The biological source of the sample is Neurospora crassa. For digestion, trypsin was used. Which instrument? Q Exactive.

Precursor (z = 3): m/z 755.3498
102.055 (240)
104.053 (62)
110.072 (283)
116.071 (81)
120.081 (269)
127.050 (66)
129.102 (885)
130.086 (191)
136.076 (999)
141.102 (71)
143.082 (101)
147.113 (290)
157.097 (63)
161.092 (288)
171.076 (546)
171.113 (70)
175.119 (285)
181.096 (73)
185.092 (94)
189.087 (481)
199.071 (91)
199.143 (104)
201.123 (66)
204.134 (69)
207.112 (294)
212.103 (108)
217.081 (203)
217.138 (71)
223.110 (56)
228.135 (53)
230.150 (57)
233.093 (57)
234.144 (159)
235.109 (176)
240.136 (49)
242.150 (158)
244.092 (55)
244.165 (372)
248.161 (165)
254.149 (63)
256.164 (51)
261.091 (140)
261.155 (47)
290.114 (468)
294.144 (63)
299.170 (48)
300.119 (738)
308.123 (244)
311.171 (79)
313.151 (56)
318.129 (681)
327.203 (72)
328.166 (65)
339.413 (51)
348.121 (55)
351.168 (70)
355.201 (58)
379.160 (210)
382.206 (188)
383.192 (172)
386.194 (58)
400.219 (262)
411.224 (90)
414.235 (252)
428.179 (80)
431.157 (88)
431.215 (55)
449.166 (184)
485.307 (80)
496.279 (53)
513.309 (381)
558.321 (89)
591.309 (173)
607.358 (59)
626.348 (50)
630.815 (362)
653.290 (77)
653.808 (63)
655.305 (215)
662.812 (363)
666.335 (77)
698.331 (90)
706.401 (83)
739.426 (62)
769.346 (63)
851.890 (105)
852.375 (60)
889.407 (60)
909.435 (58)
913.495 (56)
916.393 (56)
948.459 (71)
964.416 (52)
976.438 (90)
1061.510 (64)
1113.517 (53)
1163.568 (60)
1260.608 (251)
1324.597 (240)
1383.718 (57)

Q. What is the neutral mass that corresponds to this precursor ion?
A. 2263.028 Da, calculated as (m/z − 1.00728) × 3.

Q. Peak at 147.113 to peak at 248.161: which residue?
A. The two peaks differ by 101.048; this matches threonine (T), residue mass 101.048.

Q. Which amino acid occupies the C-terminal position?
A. Lysine, symbol K.

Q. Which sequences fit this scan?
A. TSEMIGSYAPNTDKNPM[+15.9949]YTK
Estimated probability: 99%

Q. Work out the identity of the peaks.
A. immonium E 102.06 | immonium M 104.05 | y2-NH3++ 116.07 | y1-H2O 129.10 | y1-NH3 130.09 | immonium Y 136.08 | y1 147.11 | a2 161.09 | b2-H2O 171.08 | b2 189.09 | y2-H2O 230.15 | y2 248.16 | internal GSY-H2O 290.11 | b3-H2O 300.12 | internal GSY 308.12 | internal PNT 313.15 | b3 318.13 | y5++ 328.17 | internal SEM 348.12 | internal GSYA 379.16 | y3 411.22 | internal PNTD 428.18 | b4-H2O 431.16 | b4 449.17 | y5-CH4SO 591.31 | y11-CH4SO++ 630.82 | y11-H2O++ 653.81 | y5 655.31 | y11++ 662.81 | y12-CH4SO++ 666.34 | y12++ 698.33 | y6 769.35 | y15++ 851.89 | y9 1113.52 | y10-CH4SO 1163.57 | y11 1324.60

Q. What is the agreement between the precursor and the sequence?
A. The m/z calculates to 755.3452, so the error is +6.1 ppm.

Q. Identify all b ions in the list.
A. b2, b3 and b4.